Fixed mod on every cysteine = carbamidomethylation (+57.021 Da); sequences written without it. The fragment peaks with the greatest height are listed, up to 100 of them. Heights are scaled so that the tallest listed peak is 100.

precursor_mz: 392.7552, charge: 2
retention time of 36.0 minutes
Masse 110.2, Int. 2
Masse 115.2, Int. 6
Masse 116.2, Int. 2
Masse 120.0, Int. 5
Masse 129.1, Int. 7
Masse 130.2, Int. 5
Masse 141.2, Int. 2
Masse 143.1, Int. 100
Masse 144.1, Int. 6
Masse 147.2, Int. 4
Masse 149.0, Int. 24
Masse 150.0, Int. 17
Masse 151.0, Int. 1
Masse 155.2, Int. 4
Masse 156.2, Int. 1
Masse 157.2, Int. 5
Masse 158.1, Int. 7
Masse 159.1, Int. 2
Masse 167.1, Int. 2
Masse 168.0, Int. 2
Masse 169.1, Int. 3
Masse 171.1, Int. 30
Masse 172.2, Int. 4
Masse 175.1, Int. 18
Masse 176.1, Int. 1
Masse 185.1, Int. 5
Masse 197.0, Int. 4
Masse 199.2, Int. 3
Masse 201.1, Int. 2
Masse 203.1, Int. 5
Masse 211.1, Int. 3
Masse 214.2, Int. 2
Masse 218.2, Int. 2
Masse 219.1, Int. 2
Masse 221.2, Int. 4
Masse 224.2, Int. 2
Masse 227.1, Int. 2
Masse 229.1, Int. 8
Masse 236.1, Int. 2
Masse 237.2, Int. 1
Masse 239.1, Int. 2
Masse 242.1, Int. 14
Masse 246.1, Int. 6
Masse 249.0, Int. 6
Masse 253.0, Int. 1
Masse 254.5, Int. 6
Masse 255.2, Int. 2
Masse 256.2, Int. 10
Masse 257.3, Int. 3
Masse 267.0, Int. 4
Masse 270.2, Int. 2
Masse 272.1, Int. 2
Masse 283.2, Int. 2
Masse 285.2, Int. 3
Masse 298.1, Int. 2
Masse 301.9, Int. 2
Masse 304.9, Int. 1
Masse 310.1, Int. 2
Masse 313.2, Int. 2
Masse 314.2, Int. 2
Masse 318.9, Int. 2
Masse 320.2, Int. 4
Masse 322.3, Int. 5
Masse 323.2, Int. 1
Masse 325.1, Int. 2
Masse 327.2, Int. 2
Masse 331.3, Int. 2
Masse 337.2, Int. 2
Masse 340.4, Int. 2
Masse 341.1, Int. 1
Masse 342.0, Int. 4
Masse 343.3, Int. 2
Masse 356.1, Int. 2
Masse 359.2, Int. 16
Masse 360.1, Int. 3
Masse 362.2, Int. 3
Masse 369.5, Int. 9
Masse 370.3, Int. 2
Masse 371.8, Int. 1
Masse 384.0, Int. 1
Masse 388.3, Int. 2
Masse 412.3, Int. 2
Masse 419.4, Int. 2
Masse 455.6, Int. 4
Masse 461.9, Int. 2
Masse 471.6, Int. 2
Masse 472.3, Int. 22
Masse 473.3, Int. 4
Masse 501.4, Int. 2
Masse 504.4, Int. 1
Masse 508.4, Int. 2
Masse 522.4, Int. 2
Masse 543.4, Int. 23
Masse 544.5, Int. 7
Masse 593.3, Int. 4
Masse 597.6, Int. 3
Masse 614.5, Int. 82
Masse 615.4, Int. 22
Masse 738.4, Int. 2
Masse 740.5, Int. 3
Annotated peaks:
| m/z | ion |
|---|---|
| 175.1 | y1 |
| 246.1 | y2 |
| 359.2 | y3 |
| 472.3 | y4 |
| 543.4 | y5 |
| 614.5 | y6 |
| 171.1 | b2 |
| 242.1 | b3 |
| 313.2 | b4 |
| 158.1 | y1-NH3 |
| 229.1 | y2-NH3 |
| 224.2 | b3-H2O |
| 143.1 | a2 |
| 214.2 | a3 |
| 360.1 | y3 isotope |
| 473.3 | y4 isotope |
| 544.5 | y5 isotope |
| 615.4 | y6 isotope |
Best candidate: AVAALIAR
Match probability: 99%
Modified residues: none
Chemical formula: C35H65N11O9
Calculated monoisotopic mass: 783.4967 Da
Precursor mass error: -1.1 ppm
Bond coverage: 6 of 7
Measured neutral mass: 783.496 Da
Order not fixed by the main ion series: A1-V2

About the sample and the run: Taxonomy: Methylorubrum extorquens PA1. Experimental condition: strain: PA1; material: bacterial cells. Protease: trypsin. Run on Orbitrap Fusion, fragmented with HCD. Fragment tolerance: 0.5 m/z.